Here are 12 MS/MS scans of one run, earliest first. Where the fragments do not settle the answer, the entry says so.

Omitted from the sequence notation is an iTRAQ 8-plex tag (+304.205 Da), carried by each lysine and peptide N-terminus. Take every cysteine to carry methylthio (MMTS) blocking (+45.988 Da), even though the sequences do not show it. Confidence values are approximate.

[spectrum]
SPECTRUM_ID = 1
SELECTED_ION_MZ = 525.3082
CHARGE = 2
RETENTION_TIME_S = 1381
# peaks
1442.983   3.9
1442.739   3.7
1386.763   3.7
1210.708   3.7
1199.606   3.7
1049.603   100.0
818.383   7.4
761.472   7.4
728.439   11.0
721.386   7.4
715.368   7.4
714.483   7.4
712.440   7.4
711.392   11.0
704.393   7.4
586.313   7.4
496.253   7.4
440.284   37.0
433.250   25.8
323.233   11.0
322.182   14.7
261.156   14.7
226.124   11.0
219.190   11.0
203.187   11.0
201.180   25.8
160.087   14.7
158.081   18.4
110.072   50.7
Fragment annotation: none made
Candidates, best first: unassigned

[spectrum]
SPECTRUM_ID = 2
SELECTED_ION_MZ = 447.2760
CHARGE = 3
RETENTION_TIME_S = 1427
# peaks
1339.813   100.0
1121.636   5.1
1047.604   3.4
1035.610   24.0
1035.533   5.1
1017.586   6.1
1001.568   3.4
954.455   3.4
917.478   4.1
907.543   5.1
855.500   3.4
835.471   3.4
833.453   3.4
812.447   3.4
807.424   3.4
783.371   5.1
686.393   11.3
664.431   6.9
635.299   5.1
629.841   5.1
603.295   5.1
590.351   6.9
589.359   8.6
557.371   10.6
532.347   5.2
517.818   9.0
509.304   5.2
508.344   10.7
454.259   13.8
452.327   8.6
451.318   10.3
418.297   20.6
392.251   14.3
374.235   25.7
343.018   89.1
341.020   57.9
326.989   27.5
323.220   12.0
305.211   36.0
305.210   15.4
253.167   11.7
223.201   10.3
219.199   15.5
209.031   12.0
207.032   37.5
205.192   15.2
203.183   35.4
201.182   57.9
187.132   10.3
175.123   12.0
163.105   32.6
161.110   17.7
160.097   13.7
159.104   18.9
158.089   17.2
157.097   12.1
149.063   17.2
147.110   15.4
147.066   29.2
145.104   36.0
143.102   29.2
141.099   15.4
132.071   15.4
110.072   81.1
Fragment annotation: none made
Candidates, best first: unknown

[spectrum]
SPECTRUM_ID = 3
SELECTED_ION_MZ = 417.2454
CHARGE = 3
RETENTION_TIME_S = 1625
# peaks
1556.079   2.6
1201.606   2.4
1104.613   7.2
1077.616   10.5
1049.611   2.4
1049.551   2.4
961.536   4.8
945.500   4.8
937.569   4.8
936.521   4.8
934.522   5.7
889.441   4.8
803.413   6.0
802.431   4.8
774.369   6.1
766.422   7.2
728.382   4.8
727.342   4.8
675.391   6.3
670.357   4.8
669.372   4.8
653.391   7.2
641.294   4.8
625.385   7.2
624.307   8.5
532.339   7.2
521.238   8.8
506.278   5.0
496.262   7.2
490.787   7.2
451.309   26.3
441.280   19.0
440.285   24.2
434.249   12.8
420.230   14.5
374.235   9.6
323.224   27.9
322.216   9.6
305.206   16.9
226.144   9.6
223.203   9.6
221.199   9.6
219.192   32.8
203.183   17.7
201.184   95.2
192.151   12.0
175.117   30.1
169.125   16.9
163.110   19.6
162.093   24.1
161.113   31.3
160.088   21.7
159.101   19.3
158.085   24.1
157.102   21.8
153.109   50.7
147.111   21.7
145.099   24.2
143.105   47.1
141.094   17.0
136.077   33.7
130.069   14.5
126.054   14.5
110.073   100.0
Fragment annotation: none made
Candidates, best first: no reliable match

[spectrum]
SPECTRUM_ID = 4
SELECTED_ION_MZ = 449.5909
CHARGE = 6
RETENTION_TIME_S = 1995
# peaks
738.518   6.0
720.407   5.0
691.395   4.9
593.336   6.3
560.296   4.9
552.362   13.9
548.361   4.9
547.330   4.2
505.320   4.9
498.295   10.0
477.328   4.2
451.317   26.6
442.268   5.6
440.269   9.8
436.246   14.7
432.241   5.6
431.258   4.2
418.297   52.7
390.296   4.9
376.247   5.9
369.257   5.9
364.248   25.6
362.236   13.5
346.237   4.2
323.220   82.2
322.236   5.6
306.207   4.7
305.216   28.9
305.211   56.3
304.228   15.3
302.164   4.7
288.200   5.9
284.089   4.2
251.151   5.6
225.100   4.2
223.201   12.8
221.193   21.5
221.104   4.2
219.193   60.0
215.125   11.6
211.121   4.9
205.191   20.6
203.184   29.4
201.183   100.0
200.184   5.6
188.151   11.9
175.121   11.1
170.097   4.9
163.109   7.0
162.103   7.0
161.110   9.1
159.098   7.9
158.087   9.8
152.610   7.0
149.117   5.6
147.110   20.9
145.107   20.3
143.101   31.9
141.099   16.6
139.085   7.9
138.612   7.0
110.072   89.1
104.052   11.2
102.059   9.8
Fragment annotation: none made
Candidates, best first: unidentified

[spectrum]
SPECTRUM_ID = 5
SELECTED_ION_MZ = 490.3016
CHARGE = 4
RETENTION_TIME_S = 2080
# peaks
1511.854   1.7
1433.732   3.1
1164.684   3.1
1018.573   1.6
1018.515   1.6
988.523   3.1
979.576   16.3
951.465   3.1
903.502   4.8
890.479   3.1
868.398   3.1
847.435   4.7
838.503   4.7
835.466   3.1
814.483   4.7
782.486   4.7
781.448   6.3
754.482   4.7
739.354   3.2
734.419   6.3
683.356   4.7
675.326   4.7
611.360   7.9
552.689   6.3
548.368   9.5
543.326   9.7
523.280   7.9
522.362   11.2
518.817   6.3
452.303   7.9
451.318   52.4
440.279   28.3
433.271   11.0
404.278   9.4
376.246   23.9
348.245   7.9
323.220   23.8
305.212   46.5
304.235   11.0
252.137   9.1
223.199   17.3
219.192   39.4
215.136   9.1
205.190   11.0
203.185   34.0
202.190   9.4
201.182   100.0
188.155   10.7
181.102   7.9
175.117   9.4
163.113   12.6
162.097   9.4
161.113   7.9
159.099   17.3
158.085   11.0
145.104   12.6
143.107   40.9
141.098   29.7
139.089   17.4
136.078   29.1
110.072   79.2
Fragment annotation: none made
Candidates, best first: no peptide assigned

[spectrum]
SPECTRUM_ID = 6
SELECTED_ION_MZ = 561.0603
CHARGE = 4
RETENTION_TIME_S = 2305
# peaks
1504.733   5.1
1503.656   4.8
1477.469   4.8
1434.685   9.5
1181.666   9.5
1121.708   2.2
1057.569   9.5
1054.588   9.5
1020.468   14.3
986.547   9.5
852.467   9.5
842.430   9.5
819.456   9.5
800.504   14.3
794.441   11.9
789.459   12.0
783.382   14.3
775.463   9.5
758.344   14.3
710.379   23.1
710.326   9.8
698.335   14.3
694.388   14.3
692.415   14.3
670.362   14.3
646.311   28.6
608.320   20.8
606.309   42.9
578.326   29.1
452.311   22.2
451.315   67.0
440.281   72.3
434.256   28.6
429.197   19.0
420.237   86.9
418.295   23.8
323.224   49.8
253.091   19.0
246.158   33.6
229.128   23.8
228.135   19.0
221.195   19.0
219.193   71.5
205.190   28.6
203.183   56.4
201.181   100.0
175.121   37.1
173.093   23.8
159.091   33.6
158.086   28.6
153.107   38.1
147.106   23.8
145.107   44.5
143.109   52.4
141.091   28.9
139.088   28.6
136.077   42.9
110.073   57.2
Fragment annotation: none made
Candidates, best first: no reliable match

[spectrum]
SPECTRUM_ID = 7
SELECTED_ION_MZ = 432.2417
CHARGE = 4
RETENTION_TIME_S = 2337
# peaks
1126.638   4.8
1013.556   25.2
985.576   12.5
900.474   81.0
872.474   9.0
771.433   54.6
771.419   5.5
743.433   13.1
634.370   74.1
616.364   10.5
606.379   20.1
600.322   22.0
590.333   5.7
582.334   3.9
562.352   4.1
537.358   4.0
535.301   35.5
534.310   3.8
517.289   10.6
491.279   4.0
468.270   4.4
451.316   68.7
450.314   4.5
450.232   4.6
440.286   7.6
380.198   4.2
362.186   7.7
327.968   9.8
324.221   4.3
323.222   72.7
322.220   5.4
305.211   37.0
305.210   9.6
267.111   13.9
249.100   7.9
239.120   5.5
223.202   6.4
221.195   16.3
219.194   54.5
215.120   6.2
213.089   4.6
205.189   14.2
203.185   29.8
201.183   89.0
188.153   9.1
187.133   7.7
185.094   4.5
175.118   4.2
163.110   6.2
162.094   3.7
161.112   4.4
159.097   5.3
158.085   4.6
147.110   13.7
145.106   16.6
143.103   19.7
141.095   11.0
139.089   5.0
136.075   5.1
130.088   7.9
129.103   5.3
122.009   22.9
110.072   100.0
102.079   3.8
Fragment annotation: none made
Candidates, best first: unidentified

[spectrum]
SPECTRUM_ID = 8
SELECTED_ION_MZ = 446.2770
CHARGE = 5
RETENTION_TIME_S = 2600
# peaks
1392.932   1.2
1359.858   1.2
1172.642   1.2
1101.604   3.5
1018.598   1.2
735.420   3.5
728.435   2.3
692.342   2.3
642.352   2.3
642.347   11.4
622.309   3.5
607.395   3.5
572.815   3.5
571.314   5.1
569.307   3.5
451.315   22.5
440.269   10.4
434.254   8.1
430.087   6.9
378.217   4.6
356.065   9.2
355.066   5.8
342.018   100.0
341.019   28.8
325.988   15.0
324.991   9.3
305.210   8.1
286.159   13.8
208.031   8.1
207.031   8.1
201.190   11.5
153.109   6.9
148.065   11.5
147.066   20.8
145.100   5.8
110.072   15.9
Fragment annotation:
mz,ion
451.315,y1
434.254,b1
571.314,b2
286.159,b2^2+
1101.604,b4-NH3
110.072,immonium H
305.210,cleaved tag
Candidates, best first:
1. EHDKPEKK - 0.30

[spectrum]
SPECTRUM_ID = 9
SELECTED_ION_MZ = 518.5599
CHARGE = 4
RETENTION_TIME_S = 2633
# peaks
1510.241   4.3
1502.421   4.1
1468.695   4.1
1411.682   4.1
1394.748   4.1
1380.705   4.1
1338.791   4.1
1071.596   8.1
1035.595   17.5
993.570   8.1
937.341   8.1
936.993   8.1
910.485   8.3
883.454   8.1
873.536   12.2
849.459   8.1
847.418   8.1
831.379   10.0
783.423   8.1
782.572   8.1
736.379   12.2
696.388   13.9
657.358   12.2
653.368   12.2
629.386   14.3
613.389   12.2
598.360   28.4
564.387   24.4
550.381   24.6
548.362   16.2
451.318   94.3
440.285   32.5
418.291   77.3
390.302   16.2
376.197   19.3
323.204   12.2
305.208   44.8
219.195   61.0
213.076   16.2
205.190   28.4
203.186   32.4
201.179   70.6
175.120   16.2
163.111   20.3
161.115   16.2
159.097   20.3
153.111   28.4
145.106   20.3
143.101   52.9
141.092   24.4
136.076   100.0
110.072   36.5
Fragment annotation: none made
Candidates, best first: unassigned

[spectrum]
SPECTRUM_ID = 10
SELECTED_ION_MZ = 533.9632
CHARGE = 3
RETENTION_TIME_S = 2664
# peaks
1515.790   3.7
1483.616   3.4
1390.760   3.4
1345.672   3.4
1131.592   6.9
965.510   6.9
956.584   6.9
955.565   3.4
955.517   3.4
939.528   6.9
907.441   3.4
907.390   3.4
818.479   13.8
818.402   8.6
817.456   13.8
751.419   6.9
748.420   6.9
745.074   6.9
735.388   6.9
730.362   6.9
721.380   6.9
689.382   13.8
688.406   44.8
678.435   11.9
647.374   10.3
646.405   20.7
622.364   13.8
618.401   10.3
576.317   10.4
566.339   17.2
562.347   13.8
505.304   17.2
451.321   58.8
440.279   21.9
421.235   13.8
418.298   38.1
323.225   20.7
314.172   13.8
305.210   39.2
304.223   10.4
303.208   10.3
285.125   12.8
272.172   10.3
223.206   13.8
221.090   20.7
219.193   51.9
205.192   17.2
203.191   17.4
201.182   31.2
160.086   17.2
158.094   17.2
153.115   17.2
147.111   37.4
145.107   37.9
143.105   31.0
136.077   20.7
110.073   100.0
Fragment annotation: none made
Candidates, best first: not identified

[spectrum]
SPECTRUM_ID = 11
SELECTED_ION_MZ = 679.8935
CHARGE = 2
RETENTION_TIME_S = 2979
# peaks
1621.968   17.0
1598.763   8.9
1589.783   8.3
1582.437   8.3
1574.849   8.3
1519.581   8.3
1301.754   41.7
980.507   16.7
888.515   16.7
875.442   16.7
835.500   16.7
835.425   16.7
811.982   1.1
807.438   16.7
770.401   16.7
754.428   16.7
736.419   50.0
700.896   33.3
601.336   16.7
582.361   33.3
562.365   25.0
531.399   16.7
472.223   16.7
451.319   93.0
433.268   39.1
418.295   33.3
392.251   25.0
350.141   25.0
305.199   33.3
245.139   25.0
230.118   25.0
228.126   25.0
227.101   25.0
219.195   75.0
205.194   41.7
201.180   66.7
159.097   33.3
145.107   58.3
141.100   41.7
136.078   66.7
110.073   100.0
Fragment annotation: none made
Candidates, best first: unidentified

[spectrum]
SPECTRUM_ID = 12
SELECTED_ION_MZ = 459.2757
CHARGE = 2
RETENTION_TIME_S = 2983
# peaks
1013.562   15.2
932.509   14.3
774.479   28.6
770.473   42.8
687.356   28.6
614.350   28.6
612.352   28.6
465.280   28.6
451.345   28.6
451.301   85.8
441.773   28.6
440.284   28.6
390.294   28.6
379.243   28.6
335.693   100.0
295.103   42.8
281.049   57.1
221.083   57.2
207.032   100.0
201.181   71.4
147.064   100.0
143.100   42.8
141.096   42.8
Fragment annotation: none made
Candidates, best first: unidentified

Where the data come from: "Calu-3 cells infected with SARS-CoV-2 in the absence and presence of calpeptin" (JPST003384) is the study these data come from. Taxonomy: Homo sapiens. The sample: strain: Calu-3; material: cells. Proteolysis was carried out with trypsin. The instrument in this experiment was TripleTOF 5600.